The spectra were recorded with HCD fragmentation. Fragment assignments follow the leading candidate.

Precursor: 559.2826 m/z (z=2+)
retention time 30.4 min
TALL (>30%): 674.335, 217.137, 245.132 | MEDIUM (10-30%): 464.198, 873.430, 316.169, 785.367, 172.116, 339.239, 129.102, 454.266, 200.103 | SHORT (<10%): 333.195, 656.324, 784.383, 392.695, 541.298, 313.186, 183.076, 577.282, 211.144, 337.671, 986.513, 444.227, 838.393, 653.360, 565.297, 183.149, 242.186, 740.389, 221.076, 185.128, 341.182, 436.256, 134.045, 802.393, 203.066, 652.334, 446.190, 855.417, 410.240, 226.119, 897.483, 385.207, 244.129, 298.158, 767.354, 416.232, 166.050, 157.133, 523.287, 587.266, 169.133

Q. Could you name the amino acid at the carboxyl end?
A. Aspartate [D].

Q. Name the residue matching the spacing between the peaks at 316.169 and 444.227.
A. Observed 128.058, residue mass 128.059, matched to glutamine (Q).

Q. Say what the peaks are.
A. 134.045 y1; 221.076 y2; 464.198 y4; 577.282 y5; 674.335 y6; 337.671 y6²⁺; 802.393 y7; 873.430 y8; 986.513 y9; 245.132 b2; 316.169 b3; 444.227 b4; 897.483 b8; 203.066 y2-H2O; 446.190 y4-H2O; 656.324 y6-H2O; 784.383 y7-H2O; 785.367 y7-NH3; 392.695 y7-H2O²⁺; 855.417 y8-H2O; 298.158 b3-H2O; 217.137 a2; 416.232 a4; 157.133 internal-LA-CO; 183.149 internal-PL-CO; 185.128 internal-LA; 200.103 internal-AQ; 211.144 internal-PL; 226.119 internal-QP; 242.186 internal-LK; 244.129 internal-KD; 313.186 internal-LAQ; 339.239 internal-PLK; 410.240 internal-LAQP; 454.266 internal-PLKD; 541.298 internal-PLKDS

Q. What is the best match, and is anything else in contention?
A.
  MLAQPLKDSD (0.99)

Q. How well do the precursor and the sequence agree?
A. The theoretical m/z is 559.2815, which gives an error of +1.9 ppm.

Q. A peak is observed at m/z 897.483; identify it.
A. The ion b8 gives the peak at m/z 897.483; it corresponds to the first 8 residues (MLAQPLKD), charge 1+.